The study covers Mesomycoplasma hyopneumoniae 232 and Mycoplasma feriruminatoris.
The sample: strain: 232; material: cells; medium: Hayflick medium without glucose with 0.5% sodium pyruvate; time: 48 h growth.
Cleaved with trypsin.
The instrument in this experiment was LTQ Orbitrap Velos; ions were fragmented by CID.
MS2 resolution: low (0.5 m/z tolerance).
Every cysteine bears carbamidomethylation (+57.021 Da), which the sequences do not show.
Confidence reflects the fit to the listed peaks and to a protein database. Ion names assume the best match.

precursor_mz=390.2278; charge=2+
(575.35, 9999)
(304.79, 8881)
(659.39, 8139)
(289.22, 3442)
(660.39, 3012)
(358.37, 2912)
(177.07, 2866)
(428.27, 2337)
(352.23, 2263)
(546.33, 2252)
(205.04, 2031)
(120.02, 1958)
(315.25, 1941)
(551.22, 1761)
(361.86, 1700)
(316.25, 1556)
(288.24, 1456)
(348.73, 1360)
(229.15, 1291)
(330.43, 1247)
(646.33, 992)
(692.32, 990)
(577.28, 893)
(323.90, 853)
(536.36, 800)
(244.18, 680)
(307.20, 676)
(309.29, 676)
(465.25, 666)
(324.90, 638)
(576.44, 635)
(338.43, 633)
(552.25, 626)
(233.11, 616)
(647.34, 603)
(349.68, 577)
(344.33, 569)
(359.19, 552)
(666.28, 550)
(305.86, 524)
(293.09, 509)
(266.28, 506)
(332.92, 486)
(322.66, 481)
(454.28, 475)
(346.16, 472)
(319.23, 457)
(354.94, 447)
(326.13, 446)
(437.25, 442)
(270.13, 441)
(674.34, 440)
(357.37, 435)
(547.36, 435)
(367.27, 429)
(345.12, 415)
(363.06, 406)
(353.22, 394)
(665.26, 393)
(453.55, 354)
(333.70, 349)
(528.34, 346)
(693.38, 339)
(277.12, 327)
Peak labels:
244.18: y2
315.25: y3
428.27: y4
575.35: y5
288.24: y5++
361.86: y6++
205.04: b2
352.23: b3
465.25: b4
536.36: b5
177.07: a2
437.25: a4
120.02: imm. F
353.22: b3 isotope
576.44: y5 isotope
Ranking:
1) GFFIAPK - high, 98%
Formula: C40H58N8O8
Error: +4.2 ppm
Matched intensity: 35%
Cleavages seen: 5 of 6
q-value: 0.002
Protein match: Valine--tRNA ligase (valS, Q5ZZL4)
Protein positions: 22-28
Measured neutral mass: 778.441 Da
Residues the ladder does not order: P6-K7